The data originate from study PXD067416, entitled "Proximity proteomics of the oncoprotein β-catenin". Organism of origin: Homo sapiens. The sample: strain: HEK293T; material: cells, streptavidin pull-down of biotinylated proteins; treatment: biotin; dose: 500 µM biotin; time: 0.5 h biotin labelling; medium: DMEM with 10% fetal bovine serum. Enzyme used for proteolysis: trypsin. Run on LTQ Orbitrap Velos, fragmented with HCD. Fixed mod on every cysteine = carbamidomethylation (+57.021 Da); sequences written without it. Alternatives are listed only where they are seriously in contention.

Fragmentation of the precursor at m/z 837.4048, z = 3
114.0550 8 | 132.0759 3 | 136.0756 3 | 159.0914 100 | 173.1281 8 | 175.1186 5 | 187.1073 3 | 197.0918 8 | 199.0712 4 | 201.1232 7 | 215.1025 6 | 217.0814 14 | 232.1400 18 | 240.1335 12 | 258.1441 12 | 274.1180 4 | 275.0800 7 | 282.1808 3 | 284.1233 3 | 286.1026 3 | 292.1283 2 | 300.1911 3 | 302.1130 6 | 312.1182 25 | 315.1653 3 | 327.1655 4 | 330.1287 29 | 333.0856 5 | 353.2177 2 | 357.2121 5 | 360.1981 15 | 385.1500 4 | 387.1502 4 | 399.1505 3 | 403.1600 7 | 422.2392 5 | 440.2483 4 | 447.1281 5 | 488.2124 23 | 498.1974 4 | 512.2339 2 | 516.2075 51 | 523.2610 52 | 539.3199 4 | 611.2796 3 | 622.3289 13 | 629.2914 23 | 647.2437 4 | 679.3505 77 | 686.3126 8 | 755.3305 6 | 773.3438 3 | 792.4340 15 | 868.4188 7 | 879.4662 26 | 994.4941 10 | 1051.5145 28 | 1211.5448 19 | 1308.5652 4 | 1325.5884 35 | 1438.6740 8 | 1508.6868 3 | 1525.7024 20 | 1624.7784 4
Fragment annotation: 175.1186 is y1 +R, 232.1400 is y2 +G, 360.1981 is y3 +Q, 523.2610 is y4 +Y, 622.3289 is y5 +V, 679.3505 is y6 +G, 792.4340 is y7 +L, 879.4662 is y8 +S, 994.4941 is y9 +D, 1051.5145 is y10 +G, 1211.5448 is y11 +C, 1325.5884 is y12 +N, 1438.6740 is y13 +I, 1525.7024 is y14 +S, 1624.7784 is y15 +V, 114.0550 is b1 +(ac)-A, 215.1025 is b2 +T, 330.1287 is b3 +D, 516.2075 is b4 +W, 629.2914 is b5 +L, 686.3126 is b6 +G, 773.3438 is b7 +S, 1308.5652 is y12-NH3, 1508.6868 is y14-NH3, 197.0918 is b2-H2O, 312.1182 is b3-H2O, 498.1974 is b4-H2O, 611.2796 is b5-H2O, 755.3305 is b7-H2O, 868.4188 is b8-H2O, 187.1073 is a2, 488.2124 is a4, 173.1281 is internal SI-CO, 199.0712 is internal TD-H2O, 201.1232 is internal SI, 217.0814 is internal TD, 240.1335 is internal LGS-H2O, 258.1441 is internal LGS, 274.1180 is internal DW-CO, 275.0800 is internal NC, 282.1808 is internal SIV-H2O, 292.1283 is internal YQ, 300.1911 is internal SIV, 302.1130 is internal DW, 315.1653 is internal SIN, 333.0856 is internal CGD, 357.2121 is internal GSIV, 385.1500 is internal TDW-H2O, 403.1600 is internal TDW, 447.1281 is internal NCGD, 136.0756 is imm(Y), 159.0914 is imm(W)
Peptide matches:
  (ac)-ATDWLGSIVSINCGDSLGVYQGR (99%)
Formula: C108H168N30O37S | Monoisotopic mass: 2509.1907 Da | Precursor error: +0.7 ppm | Share of listed intensity explained: 95% | Source protein: Enhancer of mRNA-decapping protein 3 (EDC3, Q96F86) | Precursor neutral mass: 2509.193 Da